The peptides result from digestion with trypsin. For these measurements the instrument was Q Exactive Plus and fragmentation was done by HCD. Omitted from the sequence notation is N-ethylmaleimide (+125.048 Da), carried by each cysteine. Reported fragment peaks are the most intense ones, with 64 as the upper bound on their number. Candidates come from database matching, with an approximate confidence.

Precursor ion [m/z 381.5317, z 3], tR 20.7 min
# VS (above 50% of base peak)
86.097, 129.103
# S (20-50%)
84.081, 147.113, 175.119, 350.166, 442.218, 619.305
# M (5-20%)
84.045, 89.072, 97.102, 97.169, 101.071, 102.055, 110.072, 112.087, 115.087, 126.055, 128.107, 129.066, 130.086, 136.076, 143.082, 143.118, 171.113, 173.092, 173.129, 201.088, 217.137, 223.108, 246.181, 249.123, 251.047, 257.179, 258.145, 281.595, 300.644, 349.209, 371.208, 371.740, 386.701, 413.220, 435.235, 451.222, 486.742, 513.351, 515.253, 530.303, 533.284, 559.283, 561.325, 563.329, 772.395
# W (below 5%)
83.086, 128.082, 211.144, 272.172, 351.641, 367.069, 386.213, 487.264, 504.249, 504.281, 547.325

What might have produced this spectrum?
- LGAEGGVTHSSK	99%

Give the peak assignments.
{"imm. E-H2O": 84.045, "imm. K-NH3": 84.081, "imm. L/I": 86.097, "imm. E": 102.055, "imm. H": 110.072, "y1-H2O": 129.103, "y1-NH3": 130.086, "a2": 143.118, "y1": 147.113, "b2": 171.113, "GVT internal": 258.145, "y8^2": 386.701, "y9-H2O^2": 442.218, "y9^2": 451.222, "y10^2": 486.742, "y11^2": 515.253, "y5": 559.283, "y8": 772.395}

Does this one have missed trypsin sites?
Zero missed sites.

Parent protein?
FI17322p1 (EG:95B7.10, Q8IRV6), residues 798 to 809; number of other genes with the same peptide: 1.

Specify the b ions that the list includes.
b2.